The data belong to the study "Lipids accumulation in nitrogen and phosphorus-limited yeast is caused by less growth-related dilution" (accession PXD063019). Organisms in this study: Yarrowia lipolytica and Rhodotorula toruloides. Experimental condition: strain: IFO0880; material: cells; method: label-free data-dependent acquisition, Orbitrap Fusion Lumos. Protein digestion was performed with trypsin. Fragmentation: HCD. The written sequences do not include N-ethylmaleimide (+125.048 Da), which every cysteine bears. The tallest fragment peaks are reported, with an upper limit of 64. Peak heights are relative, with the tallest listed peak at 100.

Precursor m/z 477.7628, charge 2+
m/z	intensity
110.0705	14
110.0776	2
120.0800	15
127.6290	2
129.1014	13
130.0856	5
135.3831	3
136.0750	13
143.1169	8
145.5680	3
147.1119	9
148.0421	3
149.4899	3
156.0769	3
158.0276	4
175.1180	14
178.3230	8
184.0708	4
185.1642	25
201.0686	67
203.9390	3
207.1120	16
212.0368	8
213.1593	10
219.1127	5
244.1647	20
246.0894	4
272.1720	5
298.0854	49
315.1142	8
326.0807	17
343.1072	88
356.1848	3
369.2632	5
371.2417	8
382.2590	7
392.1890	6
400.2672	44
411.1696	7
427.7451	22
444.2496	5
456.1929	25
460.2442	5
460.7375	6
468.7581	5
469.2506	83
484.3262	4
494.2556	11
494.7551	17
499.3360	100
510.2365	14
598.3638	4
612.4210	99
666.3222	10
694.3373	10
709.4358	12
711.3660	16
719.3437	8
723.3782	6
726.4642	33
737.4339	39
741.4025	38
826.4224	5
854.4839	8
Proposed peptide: CNLVRPK [99%]
PTMs: only the fixed ones
Monoisotopic mass: 953.5117 Da
Explained intensity: 63%
Backbone bonds with an ion: 6 of 6
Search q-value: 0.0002
Residues the ladder does not order: none
Annotation:
499.3360 → y4
612.4210 → y5
343.1072 → b2
469.2506 → precursor-NH3++
201.0686 → a1
400.2672 → y3
726.4642 → y6
185.1642 → LV-CO internal
456.1929 → b3
244.1647 → y2
326.0807 → b2-NH3
711.3660 → b5
129.1014 → y1-H2O
709.4358 → y6-NH3
213.1593 → LV internal
694.3373 → b5-NH3
147.1119 → y1
315.1142 → a2
382.2590 → y3-H2O
468.7581 → precursor-H2O++
130.0856 → y1-NH3
369.2632 → LVR internal
356.1848 → b5++